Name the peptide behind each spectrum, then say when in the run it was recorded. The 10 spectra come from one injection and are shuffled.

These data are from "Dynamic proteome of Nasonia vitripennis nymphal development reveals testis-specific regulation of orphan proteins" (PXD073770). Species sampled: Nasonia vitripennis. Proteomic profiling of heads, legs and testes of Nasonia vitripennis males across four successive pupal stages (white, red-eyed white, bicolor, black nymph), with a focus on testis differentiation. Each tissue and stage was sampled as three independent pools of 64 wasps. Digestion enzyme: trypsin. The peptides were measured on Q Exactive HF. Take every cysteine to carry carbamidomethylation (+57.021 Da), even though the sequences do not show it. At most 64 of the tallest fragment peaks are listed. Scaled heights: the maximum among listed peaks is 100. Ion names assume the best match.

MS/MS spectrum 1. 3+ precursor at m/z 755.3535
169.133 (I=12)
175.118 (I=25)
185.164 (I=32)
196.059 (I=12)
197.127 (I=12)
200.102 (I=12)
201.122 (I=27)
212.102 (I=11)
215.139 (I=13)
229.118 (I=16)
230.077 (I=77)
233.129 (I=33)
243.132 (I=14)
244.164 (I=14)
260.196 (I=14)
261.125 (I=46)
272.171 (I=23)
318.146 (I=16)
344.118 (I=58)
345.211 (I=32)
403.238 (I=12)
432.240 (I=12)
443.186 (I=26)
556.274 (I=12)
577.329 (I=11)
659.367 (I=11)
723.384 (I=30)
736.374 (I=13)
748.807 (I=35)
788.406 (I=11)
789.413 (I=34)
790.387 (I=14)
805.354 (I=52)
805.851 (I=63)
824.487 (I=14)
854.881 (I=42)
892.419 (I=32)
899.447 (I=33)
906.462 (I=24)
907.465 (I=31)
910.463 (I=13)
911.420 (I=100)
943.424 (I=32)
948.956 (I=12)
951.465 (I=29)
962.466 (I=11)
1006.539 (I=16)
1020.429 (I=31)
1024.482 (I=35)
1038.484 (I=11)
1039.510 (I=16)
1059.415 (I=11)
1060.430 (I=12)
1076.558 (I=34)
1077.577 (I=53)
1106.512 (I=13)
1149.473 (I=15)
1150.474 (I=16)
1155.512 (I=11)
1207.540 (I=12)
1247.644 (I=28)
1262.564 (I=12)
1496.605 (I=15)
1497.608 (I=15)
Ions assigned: 345.211 (y3+) | 432.240 (y4+) | 943.424 (y8+) | 1207.540 (y10+) | 1496.605 (y12+) | 748.807 (y12++) | 805.354 (y13++) | 854.881 (y14++) | 911.420 (y15++) | 230.077 (b2+) | 344.118 (b3+) | 443.186 (b4+) | 556.274 (b5+) | 805.851 (y13++ iso1) | 1497.608 (y12+ iso1)
Sequence: NDNVLVLCETYHQDMSPTK [90%]
Eluted at 58.4 min

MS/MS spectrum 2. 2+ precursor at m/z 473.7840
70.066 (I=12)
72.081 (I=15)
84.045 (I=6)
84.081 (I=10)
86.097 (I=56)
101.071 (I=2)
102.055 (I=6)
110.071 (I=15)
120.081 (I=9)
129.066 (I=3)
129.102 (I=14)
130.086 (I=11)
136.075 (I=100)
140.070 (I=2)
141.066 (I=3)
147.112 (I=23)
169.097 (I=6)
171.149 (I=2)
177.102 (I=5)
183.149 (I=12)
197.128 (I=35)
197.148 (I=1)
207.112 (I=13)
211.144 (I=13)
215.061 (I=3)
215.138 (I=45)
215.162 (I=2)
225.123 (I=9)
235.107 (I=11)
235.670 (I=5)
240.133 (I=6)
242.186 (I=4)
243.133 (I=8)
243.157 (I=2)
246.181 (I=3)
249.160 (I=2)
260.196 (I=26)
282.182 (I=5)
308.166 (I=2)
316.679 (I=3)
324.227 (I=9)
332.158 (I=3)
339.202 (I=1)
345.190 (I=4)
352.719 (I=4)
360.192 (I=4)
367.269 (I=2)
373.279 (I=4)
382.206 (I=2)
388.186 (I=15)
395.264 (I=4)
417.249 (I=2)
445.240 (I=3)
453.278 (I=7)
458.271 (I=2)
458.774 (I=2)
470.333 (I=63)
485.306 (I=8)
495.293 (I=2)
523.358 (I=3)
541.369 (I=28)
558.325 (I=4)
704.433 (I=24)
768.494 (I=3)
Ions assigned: 147.112 (y1+) | 260.196 (y2+) | 373.279 (y3+) | 470.333 (y4+) | 235.670 (y4++) | 541.369 (y5+) | 704.433 (y6+) | 352.719 (y6++) | 243.133 (b2+) | 129.102 (y1-H2O+) | 130.086 (y1-NH3+) | 242.186 (y2-H2O+) | 225.123 (b2-H2O+) | 388.186 (b3-H2O+) | 102.055 (a1+) | 215.138 (a2+) | 169.097 (internal AP) | 183.149 (internal PI-CO) | 207.112 (internal YA-CO) | 211.144 (internal PI) | 235.107 (internal YA) | 282.182 (internal API) | 324.227 (internal PIL) | 332.158 (internal YAP) | 395.264 (internal APIL) | 445.240 (internal LYAP) | 70.066 (immonium P) | 84.045 (immonium E-H2O) | 84.081 (immonium K-NH3) | 86.097 (immonium L/I) | 136.075 (immonium Y)
Sequence: ELYAPILK [99%]
Eluted at 58.3 min

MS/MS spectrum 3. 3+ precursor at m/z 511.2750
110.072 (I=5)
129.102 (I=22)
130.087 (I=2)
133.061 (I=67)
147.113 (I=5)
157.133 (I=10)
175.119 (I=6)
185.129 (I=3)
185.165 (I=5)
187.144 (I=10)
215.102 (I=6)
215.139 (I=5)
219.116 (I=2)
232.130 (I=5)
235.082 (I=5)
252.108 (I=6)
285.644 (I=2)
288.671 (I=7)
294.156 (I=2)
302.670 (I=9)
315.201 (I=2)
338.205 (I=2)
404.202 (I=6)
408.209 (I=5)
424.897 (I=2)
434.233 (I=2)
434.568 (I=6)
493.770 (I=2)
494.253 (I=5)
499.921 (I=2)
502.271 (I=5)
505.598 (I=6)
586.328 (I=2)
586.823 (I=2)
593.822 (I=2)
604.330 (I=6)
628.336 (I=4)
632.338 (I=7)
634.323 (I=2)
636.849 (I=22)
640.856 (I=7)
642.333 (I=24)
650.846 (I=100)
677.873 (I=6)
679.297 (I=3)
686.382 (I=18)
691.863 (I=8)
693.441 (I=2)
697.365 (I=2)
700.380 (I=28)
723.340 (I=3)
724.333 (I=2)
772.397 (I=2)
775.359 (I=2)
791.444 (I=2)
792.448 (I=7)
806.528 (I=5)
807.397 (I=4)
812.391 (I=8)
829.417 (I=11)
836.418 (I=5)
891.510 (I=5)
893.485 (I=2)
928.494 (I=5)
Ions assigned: 133.061 (y1+) | 232.130 (y2+) | 772.397 (y7+) | 829.417 (y8+) | 928.494 (y9+) | 640.856 (y12++) | 252.108 (b2+) | 408.209 (b3+) | 604.330 (b5+) | 302.670 (b5++) | 586.328 (b11++) | 650.846 (b12++) | 700.380 (b13++) | 215.102 (y2-NH3+) | 812.391 (y8-NH3+) | 632.338 (y12-NH3++) | 235.082 (b2-NH3+) | 294.156 (b5-NH3++) | 493.770 (b9-NH3++) | 642.333 (b12-NH3++) | 691.863 (b13-NH3++) | 505.598 (precursor-NH3+++) | 110.072 (immonium H)
Sequence: NHRPVVGSRPAEVN [99%]
Eluted at 15.0 min

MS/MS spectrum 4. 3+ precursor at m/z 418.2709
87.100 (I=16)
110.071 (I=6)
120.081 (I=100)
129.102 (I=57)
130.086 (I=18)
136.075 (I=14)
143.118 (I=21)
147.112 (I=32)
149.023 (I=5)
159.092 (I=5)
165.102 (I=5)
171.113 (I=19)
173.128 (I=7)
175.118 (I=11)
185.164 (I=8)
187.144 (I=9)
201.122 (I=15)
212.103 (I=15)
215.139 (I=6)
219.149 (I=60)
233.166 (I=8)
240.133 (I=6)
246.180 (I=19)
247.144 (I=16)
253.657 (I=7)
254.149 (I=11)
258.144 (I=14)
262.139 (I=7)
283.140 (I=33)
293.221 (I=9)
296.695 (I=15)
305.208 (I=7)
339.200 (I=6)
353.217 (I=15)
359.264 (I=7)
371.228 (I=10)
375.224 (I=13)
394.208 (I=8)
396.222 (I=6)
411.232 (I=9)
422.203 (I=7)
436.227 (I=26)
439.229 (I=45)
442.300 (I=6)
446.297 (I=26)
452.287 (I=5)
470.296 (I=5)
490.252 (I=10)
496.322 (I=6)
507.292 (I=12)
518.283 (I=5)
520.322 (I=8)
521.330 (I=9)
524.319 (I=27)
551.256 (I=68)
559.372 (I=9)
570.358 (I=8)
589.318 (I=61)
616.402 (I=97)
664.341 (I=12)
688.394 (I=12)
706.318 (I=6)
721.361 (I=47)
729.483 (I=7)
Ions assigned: 147.112 (y1+) | 246.180 (y2+) | 359.264 (y3+) | 446.297 (y4+) | 559.372 (y5+) | 616.402 (y6+) | 729.483 (y7+) | 570.358 (y11++) | 524.319 (b5+) | 129.102 (y1-H2O+) | 130.086 (y1-NH3+) | 215.139 (y4-NH3++) | 507.292 (b5-NH3+) | 253.657 (b5-H2O++) | 254.149 (b5-NH3++) | 339.200 (b7-NH3++) | 496.322 (a5+) | 240.133 (internal GLS-H2O) | 258.144 (internal GLS) | 283.140 (internal PNA) | 371.228 (internal IGLS) | 396.222 (internal PNAI) | 411.232 (internal KPNA)
Sequence: IKPNAIGLSLVK [99%]
Eluted at 50.8 min

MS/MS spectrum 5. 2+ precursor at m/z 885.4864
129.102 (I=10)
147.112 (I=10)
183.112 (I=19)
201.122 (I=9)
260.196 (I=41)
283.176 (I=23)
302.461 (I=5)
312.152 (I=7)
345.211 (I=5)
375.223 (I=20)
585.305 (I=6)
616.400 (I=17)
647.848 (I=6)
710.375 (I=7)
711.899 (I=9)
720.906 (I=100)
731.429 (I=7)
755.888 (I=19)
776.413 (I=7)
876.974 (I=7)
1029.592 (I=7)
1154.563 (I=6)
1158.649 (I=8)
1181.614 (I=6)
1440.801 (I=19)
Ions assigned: 147.112 (y1+) | 260.196 (y2+) | 375.223 (y3+) | 616.400 (y5+) | 731.429 (y6+) | 1029.592 (y9+) | 1440.801 (y13+) | 720.906 (y13++) | 201.122 (b2+) | 1154.563 (b11+) | 755.888 (b14++) | 129.102 (y1-H2O+) | 711.899 (y13-H2O++) | 776.413 (y14-H2O++) | 183.112 (b2-H2O+) | 312.152 (b3-H2O+) | 876.974 (precursor-NH3++) | 283.176 (internal PGK)
Sequence: VTEPGKEQAVDLKDIK [99%]
Eluted at 32.6 min

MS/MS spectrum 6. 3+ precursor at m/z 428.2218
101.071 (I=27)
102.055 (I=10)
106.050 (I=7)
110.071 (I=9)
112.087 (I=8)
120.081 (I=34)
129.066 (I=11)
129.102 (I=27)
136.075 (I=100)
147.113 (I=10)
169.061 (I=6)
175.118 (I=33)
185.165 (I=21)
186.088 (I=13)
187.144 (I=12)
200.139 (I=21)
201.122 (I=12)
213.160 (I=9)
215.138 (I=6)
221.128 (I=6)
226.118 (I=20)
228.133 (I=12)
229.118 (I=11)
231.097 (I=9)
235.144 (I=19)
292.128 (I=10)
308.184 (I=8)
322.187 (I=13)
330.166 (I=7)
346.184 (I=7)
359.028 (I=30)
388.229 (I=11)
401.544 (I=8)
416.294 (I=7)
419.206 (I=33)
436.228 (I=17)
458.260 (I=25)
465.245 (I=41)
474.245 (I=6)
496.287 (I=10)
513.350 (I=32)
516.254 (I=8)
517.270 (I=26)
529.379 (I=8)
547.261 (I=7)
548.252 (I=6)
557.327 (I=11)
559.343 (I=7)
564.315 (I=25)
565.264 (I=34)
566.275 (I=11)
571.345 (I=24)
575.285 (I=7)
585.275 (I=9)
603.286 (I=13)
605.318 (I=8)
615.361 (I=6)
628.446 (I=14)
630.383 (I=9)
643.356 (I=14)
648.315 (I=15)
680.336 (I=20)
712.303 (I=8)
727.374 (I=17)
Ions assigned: 175.118 (y1+) | 322.187 (y2+) | 436.228 (y3+) | 565.264 (y4+) | 712.303 (y5+) | 458.260 (b4+) | 571.345 (b5+) | 419.206 (y3-NH3+) | 547.261 (y4-H2O+) | 548.252 (y4-NH3+) | 330.166 (internal TEV) | 102.055 (immonium E) | 112.087 (immonium R-NH3) | 120.081 (immonium F)
Sequence: KTEVLM(ox)ENFR [99%]
Eluted at 29.8 min

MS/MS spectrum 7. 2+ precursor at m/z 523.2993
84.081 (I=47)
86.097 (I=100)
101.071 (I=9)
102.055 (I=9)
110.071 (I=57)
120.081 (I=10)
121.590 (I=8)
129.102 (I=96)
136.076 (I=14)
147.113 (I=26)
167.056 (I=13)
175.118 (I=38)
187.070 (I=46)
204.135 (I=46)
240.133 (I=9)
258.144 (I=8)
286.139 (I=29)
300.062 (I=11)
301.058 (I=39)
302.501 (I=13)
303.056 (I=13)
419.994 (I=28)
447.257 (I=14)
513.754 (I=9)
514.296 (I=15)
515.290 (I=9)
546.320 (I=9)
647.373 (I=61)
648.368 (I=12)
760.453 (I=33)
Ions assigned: 147.113 (y1+) | 204.135 (y2+) | 447.257 (y4+) | 546.320 (y5+) | 647.373 (y6+) | 760.453 (y7+) | 187.070 (b2+) | 286.139 (b3+) | 129.102 (y1-H2O+) | 102.055 (a1+) | 258.144 (a3+) | 514.296 (precursor-H2O++) | 84.081 (immonium K-NH3) | 86.097 (immonium L/I)
Sequence: EGVITVKDGK [99%]
Eluted at 18.2 min

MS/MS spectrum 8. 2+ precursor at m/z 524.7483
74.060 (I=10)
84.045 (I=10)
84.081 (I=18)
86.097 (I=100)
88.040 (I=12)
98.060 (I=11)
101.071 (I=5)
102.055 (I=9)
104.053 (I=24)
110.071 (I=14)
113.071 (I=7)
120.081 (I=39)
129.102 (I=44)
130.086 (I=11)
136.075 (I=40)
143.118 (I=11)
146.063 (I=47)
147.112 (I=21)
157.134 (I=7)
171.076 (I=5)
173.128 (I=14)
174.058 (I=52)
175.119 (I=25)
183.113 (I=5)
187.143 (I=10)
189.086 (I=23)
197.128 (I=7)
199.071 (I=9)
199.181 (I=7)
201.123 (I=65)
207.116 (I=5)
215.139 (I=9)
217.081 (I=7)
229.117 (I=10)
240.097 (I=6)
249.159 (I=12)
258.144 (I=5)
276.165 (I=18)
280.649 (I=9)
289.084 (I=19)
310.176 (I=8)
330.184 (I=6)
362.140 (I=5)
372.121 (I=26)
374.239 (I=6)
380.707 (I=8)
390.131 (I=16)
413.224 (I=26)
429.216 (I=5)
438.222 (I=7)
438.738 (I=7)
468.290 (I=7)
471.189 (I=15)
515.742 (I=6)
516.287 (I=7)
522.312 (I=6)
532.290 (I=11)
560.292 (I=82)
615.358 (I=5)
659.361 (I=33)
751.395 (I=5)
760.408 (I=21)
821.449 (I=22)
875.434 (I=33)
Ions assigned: 175.119 (y1+) | 276.165 (y2+) | 413.224 (y3+) | 560.292 (y4+) | 280.649 (y4++) | 659.361 (y5+) | 330.184 (y5++) | 760.408 (y6+) | 380.707 (y6++) | 875.434 (y7+) | 438.222 (y7++) | 174.058 (b1+) | 289.084 (b2+) | 390.131 (b3+) | 429.216 (y7-H2O++) | 372.121 (b3-H2O+) | 471.189 (b4-H2O+) | 146.063 (a1+) | 362.140 (a3+) | 515.742 (precursor-H2O++) | 173.128 (internal TV-CO) | 183.113 (internal TV-H2O) | 189.086 (internal DT-CO) | 199.071 (internal DT-H2O) | 201.123 (internal TV) | 217.081 (internal DT) | 74.060 (immonium T) | 88.040 (immonium D) | 104.053 (immonium M) | 110.071 (immonium H) | 120.081 (immonium F)
Sequence: (ac)-MDTVFHTR [99%]
Eluted at 58.8 min

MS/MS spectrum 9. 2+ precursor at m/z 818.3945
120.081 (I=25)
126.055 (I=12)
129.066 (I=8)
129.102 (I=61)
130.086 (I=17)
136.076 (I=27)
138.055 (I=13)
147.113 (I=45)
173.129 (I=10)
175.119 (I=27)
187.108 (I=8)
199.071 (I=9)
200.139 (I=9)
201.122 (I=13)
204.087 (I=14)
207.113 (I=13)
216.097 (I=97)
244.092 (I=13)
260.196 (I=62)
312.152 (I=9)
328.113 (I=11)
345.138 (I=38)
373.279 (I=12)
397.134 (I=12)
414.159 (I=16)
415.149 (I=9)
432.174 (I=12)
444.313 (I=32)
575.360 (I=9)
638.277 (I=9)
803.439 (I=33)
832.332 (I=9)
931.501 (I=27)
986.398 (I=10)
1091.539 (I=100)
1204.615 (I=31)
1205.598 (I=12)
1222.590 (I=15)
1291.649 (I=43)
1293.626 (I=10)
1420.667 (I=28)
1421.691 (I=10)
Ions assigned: 147.113 (y1+) | 260.196 (y2+) | 373.279 (y3+) | 444.313 (y4+) | 575.360 (y5+) | 803.439 (y7+) | 931.501 (y8+) | 1091.539 (y9+) | 1204.615 (y10+) | 1291.649 (y11+) | 1420.667 (y12+) | 216.097 (b2+) | 345.138 (b3+) | 432.174 (b4+) | 129.102 (y1-H2O+) | 130.086 (y1-NH3+) | 199.071 (b2-NH3+) | 328.113 (b3-NH3+) | 414.159 (b4-H2O+) | 415.149 (b4-NH3+) | 173.129 (internal SL-CO) | 201.122 (internal SL) | 244.092 (internal NE)
Sequence: TNESLCQNNMAILK [99%]
Eluted at 51.6 min

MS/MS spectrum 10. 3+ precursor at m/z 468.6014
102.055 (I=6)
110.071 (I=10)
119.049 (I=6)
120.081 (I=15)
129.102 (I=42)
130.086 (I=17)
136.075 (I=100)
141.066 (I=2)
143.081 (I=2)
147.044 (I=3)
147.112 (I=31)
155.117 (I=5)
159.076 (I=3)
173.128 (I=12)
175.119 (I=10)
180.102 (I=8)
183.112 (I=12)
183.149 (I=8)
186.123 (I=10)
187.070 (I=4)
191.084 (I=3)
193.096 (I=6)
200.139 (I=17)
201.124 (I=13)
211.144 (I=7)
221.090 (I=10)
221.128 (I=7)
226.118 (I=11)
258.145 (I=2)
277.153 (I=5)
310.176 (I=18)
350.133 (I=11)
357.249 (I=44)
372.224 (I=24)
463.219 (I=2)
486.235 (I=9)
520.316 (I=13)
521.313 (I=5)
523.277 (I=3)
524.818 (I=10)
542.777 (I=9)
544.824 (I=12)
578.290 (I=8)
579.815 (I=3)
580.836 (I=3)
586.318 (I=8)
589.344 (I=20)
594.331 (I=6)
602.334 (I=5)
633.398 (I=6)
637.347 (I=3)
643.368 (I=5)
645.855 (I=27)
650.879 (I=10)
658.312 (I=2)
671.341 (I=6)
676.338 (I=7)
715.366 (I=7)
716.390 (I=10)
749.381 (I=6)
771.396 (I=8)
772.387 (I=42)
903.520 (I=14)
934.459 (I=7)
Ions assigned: 147.112 (y1+) | 357.249 (y3+) | 520.316 (y4+) | 633.398 (y5+) | 903.520 (y8+) | 544.824 (y10++) | 602.334 (y11++) | 645.855 (y12++) | 201.124 (b2+) | 771.396 (b8+) | 129.102 (y1-H2O+) | 130.086 (y1-NH3+) | 637.347 (y12-NH3++) | 183.112 (b2-H2O+) | 173.128 (a2+) | 183.149 (internal PI-CO) | 186.123 (internal GK) | 211.144 (internal PI) | 277.153 (internal LY) | 136.075 (immonium Y)
Sequence: ISDGKGNVLYPIK [99%]
Eluted at 39.1 min